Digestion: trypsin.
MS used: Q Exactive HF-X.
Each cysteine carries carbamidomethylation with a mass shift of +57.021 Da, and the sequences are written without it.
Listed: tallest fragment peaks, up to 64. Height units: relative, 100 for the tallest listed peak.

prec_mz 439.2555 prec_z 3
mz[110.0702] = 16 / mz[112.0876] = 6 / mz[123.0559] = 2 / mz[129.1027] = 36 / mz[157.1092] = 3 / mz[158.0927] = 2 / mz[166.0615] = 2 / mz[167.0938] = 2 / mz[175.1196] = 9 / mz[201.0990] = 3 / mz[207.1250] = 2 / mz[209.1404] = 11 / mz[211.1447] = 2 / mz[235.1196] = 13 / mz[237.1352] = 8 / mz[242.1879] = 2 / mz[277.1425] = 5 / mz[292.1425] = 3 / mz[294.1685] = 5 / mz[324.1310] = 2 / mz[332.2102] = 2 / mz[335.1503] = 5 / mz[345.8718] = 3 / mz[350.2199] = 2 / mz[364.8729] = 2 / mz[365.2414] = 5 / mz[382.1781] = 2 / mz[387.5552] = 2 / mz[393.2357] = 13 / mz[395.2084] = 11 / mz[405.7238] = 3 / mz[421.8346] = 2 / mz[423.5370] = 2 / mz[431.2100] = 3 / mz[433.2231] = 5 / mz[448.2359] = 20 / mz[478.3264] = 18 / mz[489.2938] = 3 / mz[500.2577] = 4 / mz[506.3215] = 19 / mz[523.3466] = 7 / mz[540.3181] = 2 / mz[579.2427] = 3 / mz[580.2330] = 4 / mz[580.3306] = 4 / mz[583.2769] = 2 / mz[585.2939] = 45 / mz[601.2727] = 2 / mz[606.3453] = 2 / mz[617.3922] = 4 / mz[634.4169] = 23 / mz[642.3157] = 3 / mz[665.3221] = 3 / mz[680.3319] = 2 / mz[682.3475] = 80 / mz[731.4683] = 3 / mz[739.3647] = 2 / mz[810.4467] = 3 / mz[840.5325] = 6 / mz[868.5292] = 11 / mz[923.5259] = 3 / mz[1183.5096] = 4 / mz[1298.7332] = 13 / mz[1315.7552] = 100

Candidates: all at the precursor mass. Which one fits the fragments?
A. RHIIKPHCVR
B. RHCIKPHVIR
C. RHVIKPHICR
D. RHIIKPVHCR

(C)
The b and y ion matches total 3 for A, 3 for B, 15 for C and 4 for D.

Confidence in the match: 0.99
Fragment matches:
110.0702,imm(H)
112.0876,imm(R-17)
157.1092,y1-18
158.0927,y1-17
175.1196,y1
207.1250,internal-PH-28
209.1404,internal-HV-28
235.1196,internal-PH
237.1352,internal-HV
242.1879,internal-IK
277.1425,b2-17
294.1685,b2
335.1503,y2
350.2199,internal-HVI
365.2414,a3
393.2357,b3
405.7238,y6^2+
431.2100,y3-17
448.2359,y3
478.3264,a4
489.2938,b4-17
506.3215,b4
580.3306,y9^2+
585.2939,y4
617.3922,b5-17
634.4169,b5
665.3221,y5-17
682.3475,y5
731.4683,b6
810.4467,y6
840.5325,a7
868.5292,b7
923.5259,y7
1315.7552,precursor